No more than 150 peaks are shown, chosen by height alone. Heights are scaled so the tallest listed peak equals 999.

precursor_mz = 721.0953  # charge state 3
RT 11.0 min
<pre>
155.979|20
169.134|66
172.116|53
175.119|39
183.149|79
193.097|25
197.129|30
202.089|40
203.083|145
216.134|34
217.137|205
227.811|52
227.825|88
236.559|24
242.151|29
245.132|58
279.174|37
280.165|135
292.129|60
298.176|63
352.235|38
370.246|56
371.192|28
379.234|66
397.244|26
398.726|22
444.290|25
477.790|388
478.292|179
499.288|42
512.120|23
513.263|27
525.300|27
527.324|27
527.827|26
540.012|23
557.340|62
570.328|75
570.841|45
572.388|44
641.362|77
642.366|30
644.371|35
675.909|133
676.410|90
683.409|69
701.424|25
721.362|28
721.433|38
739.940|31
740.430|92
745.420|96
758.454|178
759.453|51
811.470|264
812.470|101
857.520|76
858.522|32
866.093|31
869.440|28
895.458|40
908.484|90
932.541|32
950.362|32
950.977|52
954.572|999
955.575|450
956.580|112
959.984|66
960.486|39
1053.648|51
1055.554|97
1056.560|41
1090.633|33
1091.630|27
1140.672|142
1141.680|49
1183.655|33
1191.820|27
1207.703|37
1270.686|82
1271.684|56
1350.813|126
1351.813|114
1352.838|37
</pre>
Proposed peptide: GLKAEALGAPISVPVGEKVLGR
Conf.: 99%
Other contenders: n/a
PTMs: none; Monoisotopic mass: 2160.2630 Da; Precursor mass error: +0.5 ppm; Explained intensity: 68%; Taxon: Campylobacter jejuni; Measured neutral mass: 2160.264 Da; Stretches of unproven order: G1-A4, P10-I11, V19-G21
Interpreted peaks:
169.134 → int. VP-CO
175.119 → y1
197.129 → int. VP
242.151 → int. ALG
280.165 → int. PIS-H2O
298.176 → int. PIS
352.235 → b4-H2O
370.246 → b4
371.192 → int. EALG
397.244 → int. PISV
444.290 → y4
477.790 → y9++
478.292 → y9++ M+1
499.288 → b5
527.324 → y10++
527.827 → y10++ M+1
570.328 → b6
570.841 → y11++
572.388 → y5
644.371 → b14-NH3++
675.909 → y13++
676.410 → y13++ M+1
683.409 → b7
701.424 → y6
739.940 → y15++
740.430 → b8
758.454 → y7
759.453 → y7 M+1
811.470 → b9
812.470 → b9 M+1
857.520 → y8
858.522 → y8 M+1
954.572 → y9
955.575 → y9 M+1
956.580 → y9 M+2
1053.648 → y10
1090.633 → b12-H2O
1091.630 → b12-H2O M+1
1140.672 → y11
1141.680 → y11 M+1
1207.703 → b13
1350.813 → y13
1351.813 → y13 M+1

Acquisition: This one is from Campylobacter jejuni. The sample: material: bacterial colonies isolated from retail chicken meat; medium: selective agar, microaerobic, 37 °C; extract: whole-cell lysate, in-gel trypsin digest. Digested with trypsin. Instrument for these spectra: Orbitrap Exploris 240.